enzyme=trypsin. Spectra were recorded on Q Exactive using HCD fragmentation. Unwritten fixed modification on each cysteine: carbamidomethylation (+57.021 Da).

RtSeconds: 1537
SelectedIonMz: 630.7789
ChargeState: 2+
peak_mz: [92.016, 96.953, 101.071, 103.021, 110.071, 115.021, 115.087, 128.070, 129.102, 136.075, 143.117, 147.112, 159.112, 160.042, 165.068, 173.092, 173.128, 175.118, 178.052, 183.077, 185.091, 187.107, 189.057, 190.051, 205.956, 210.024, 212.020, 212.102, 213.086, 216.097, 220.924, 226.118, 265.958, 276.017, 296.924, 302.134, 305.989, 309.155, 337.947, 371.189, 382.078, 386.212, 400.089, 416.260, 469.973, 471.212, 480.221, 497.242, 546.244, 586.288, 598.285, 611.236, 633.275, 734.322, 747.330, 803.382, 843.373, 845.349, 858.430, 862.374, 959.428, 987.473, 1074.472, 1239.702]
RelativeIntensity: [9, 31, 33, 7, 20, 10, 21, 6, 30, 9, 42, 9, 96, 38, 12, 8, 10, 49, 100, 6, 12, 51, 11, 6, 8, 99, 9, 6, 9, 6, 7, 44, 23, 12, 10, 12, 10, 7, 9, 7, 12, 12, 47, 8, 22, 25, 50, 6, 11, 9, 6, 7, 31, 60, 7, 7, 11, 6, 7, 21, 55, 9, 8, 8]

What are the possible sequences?
SVDPQTSCPNR
How sure: high, 99%

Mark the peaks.
Q immonium 101.071; a2 159.112; y1 175.118; b2 187.107; b3 302.134; y3 386.212; y8-H2O^2 471.212; y8^2 480.221; y4 546.244; y5 633.275; y6 734.322; y7-NH3 845.349; y7 862.374; y8 959.428; y9 1074.472

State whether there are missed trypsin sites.
No.